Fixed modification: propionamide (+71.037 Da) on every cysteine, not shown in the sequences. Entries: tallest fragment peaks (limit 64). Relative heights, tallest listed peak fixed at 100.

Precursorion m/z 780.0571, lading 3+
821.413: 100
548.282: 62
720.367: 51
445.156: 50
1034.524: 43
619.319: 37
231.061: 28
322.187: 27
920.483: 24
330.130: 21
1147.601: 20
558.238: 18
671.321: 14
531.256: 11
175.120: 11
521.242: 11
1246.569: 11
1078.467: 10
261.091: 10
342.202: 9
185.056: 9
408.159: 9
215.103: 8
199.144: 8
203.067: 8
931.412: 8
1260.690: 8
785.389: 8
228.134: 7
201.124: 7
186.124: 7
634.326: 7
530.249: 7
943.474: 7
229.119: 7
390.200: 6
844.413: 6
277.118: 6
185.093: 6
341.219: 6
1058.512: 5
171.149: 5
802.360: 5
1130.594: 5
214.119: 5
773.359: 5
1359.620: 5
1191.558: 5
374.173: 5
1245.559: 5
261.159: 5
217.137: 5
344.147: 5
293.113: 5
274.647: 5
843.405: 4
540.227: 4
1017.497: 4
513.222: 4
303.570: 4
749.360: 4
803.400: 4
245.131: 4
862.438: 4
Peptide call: DDVDILMEFLLNVTTAPEFR, probability 0.99
Precursor mass error: -2.9 ppm
Share of listed intensity explained: 85%
Cleavages seen: 17 of 19
Residues the ladder does not order: P17-E18
Ion assignments: 175.120 (y1) | 186.124 (internal-NV-CO) | 201.124 (internal-VT) | 203.067 (a2) | 214.119 (internal-NV) | 215.103 (internal-DV) | 217.137 (internal-LM-CO) | 228.134 (internal-LN) | 229.119 (internal-DI) | 231.061 (b2) | 245.131 (internal-LM) | 261.091 (internal-ME) | 261.159 (internal-FL) | 274.647 (y4++) | 277.118 (internal-EF) | 322.187 (y2) | 330.130 (b3) | 341.219 (internal-LLN) | 342.202 (internal-DIL) | 374.173 (internal-LME) | 390.200 (internal-EFL) | 408.159 (internal-MEF) | 445.156 (b4) | 521.242 (internal-LMEF) | 531.256 (y4-NH3) | 540.227 (b5-H2O) | 548.282 (y4) | 558.238 (b5) | 619.319 (y5) | 671.321 (b6) | 720.367 (y6) | 802.360 (b7) | 803.400 (y7-H2O) | 821.413 (y7) | 920.483 (y8) | 931.412 (b8) | 1017.497 (y9-NH3) | 1034.524 (y9) | 1078.467 (b9) | 1130.594 (y10-NH3) | 1147.601 (y10) | 1191.558 (b10) | 1260.690 (y11)

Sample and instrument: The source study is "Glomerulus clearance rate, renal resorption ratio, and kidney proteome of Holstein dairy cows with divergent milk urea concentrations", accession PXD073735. This one is from Bos taurus. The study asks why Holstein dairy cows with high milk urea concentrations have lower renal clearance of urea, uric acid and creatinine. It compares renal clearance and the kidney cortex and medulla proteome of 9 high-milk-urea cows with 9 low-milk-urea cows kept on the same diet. Conditions of this sample: strain: German Holstein; material: kidney cortex and medulla; medium: total mixed ration, 15% crude protein. Digest: trypsin. The spectra were recorded on Q Exactive HF.